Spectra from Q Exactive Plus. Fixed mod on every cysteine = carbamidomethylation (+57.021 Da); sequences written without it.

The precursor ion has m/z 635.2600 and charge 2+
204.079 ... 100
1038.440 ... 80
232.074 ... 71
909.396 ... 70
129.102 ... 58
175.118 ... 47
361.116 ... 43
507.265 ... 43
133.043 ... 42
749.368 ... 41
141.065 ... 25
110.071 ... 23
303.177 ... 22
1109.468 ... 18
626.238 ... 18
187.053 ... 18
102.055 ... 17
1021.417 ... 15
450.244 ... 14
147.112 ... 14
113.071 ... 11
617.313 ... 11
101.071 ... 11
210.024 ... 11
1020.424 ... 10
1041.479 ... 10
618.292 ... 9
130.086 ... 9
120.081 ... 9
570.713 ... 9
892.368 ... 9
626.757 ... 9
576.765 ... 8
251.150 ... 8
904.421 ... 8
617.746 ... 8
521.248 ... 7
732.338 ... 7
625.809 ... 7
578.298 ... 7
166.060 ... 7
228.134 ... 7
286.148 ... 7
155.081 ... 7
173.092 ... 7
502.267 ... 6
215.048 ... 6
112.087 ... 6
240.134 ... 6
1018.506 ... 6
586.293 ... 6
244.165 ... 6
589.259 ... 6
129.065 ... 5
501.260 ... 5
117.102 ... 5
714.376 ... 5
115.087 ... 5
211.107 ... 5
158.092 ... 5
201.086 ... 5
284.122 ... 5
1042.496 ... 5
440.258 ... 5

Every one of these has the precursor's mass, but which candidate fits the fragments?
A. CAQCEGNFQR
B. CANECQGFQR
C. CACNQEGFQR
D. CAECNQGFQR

It's D: CAECNQGFQR.

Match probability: 99%
Ions assigned: 101.071 = immonium Q; 102.055 = immonium E; 112.087 = immonium R-NH3; 120.081 = immonium F; 133.043 = a1; 158.092 = y1-NH3; 173.092 = int. AE-CO; 175.118 = y1; 201.086 = int. AE; 204.079 = a2; 232.074 = b2; 286.148 = y2-NH3; 303.177 = y2; 361.116 = b3; 450.244 = y3; 507.265 = y4; 618.292 = y5-NH3; 732.338 = y6-NH3; 749.368 = y6; 892.368 = y7-NH3; 909.396 = y7; 1020.424 = y8-H2O; 1021.417 = y8-NH3; 1038.440 = y8; 1109.468 = y9